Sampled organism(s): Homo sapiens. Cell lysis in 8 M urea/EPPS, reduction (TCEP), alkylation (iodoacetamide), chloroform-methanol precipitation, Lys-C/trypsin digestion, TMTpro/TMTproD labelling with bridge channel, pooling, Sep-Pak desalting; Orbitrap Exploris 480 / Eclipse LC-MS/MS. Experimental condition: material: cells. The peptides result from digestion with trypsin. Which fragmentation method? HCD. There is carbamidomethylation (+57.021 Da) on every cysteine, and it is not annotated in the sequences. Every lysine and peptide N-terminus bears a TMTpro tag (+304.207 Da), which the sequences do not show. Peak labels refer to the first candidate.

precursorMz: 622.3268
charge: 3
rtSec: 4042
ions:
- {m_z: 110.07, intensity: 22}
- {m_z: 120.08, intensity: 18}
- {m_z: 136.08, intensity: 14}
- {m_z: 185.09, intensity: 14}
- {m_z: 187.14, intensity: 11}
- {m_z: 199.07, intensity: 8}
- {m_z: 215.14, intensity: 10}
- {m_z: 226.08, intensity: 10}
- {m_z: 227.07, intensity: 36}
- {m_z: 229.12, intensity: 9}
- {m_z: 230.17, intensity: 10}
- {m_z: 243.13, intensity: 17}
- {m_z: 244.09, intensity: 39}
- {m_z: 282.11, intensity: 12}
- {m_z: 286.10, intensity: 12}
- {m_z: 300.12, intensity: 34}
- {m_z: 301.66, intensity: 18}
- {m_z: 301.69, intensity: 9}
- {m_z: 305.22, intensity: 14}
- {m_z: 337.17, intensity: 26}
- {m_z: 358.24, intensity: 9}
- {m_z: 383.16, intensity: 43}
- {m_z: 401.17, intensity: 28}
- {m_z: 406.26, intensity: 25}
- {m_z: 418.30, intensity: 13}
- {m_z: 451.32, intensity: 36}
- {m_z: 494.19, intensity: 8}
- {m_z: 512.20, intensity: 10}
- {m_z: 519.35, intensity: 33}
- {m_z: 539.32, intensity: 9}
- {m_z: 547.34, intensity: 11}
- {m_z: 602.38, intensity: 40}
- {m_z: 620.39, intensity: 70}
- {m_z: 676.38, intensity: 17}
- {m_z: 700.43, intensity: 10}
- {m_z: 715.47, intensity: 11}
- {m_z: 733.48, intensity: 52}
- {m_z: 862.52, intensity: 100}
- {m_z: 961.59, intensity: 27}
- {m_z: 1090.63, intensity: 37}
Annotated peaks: b1 +T 406.26, b2 +I 519.35, b3 +T 620.39, b4 +L 733.48, b5 +E 862.52, b6 +V 961.59, b7 +E 1090.63, y2-H2O 244.09, b3-H2O 602.38, b4-H2O 715.47, PS internal 185.09, IT-CO internal 187.14, IT internal 215.14, EV internal 229.12, LE internal 243.13, PSD-H2O internal 282.11, PSD internal 300.12, PSDT internal 401.17, intact tag 305.22
Best match: TITLEVEPSDTIEN
Estimated confidence: almost certain, 99%
Modified residues: only the fixed ones
Theoretical neutral mass: 1863.9638 Da
Precursor error: -2.8 ppm
Matched intensity: 63%
Bond coverage: 7 of 13
Measured neutral mass: 1863.959 Da
Termini: one end was not made by the enzyme